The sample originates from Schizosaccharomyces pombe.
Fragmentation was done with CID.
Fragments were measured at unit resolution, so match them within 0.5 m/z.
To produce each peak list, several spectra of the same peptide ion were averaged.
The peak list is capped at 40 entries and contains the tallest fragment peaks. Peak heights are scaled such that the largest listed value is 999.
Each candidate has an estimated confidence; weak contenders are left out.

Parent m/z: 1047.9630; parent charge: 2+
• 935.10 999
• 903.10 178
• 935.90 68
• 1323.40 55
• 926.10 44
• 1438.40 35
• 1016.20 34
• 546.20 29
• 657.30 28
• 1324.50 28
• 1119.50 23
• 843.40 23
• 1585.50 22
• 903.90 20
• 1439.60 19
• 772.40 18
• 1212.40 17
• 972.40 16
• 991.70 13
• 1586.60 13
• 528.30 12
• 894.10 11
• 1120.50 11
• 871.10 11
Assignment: LLPWM(ox)DGM(ox)FEADEAYFK
How sure: 0.99
Modifications: oxidation on M5 and oxidation on M8; Theoretical neutral mass: 2093.9115 Da; Explained intensity: 66%; Bond coverage: 5 of 16; From protein: Fructose-bisphosphate aldolase (fba1, P36580); Taxon: Schizosaccharomyces pombe; Residues whose order the peaks leave open: P3-W4, M5-M8, F9-E10, A11-E13, A14-K17
Peak labels:
528.30,y4
843.40,y7
926.10,y15-H2O++
935.10,y15++
1119.50,y9
1120.50,y9 iso1
1585.50,y13
1586.60,y13 iso1